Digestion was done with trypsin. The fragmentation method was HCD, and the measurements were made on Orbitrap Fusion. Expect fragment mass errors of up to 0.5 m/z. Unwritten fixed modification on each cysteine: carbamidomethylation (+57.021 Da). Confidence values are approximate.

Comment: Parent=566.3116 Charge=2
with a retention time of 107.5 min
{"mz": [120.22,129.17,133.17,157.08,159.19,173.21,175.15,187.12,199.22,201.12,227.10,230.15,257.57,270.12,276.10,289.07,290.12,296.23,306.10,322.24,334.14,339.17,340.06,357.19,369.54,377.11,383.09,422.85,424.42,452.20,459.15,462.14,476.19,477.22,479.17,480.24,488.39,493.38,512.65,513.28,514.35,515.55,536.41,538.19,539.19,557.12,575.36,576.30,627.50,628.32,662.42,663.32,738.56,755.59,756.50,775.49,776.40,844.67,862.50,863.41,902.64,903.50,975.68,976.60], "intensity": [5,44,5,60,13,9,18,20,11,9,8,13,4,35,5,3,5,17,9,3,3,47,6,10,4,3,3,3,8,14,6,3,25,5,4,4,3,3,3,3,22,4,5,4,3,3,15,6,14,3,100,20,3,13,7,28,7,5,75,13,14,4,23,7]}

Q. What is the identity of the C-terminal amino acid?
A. Arginine (R)

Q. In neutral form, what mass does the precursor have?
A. First m/z − 1.00728, then × 2: 1130.609 Da.

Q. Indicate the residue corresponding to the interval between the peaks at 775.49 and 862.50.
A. Gap of 87.01 observed, consistent with residue mass 87.03 for serine (S).

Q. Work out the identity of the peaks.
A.
ion	m/z
a1	129.17
b1	157.08
imm. W	159.19
y1	175.15
b2	270.12
y2	290.12
b3-H2O	339.17
b3	357.19
b4-H2O	452.20
y3-NH3	459.15
y3	476.19
y3 isotope	477.22
y8++	488.39
y4	575.36
y4 isotope	576.30
y5	662.42
y5 isotope	663.32
y6	775.49
y6 isotope	776.40
y7	862.50
y7 isotope	863.41
y8	975.68
y8 isotope	976.60

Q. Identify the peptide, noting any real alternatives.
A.
1. [+43.0058]-LLSISVWDR (prob. 0.85)

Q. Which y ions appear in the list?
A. y1, y2, y3, y4, y5, y6, y7 and y8.